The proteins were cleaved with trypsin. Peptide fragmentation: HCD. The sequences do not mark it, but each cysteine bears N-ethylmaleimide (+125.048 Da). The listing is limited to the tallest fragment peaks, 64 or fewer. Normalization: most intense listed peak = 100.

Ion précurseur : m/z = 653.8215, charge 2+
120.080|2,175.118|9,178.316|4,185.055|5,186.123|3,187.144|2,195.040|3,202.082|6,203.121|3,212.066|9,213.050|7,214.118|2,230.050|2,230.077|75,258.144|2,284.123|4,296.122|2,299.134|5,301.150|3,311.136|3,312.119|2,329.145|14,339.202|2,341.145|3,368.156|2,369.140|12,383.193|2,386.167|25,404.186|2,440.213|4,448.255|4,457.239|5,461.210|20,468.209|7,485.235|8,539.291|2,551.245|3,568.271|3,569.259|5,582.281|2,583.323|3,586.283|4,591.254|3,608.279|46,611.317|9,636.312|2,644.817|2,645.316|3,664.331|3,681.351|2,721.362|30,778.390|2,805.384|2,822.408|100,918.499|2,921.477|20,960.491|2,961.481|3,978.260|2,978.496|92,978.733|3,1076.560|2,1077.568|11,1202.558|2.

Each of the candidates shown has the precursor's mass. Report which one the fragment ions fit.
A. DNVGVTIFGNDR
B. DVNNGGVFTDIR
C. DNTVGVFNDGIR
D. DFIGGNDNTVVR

A. Matched b and y ions by option: 15 for A, 3 for B, 6 for C and 1 for D.

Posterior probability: 0.99
Matched peaks: 175.118 [y1], 404.186 [y3], 461.210 [y4], 608.279 [y5], 721.362 [y6], 822.408 [y7], 921.477 [y8], 978.496 [y9], 1077.568 [y10], 539.291 [y10 2+], 230.077 [b2], 329.145 [b3], 386.167 [b4], 485.235 [b5], 586.283 [b6], 591.254 [y5-NH3], 805.384 [y7-NH3], 960.491 [y9-H2O], 961.481 [y9-NH3], 212.066 [b2-H2O], 213.050 [b2-NH3], 311.136 [b3-H2O], 312.119 [b3-NH3], 368.156 [b4-H2O], 369.140 [b4-NH3], 468.209 [b5-NH3], 568.271 [b6-H2O], 569.259 [b6-NH3], 681.351 [b7-H2O], 202.082 [a2], 301.150 [a3], 457.239 [a5], 644.817 [precursor-H2O 2+], 186.123 [int NV-CO], 214.118 [int NV], 258.144 [int GVT], 120.080 [imm(F)], 645.316 [precursor-H2O 2+ iso1]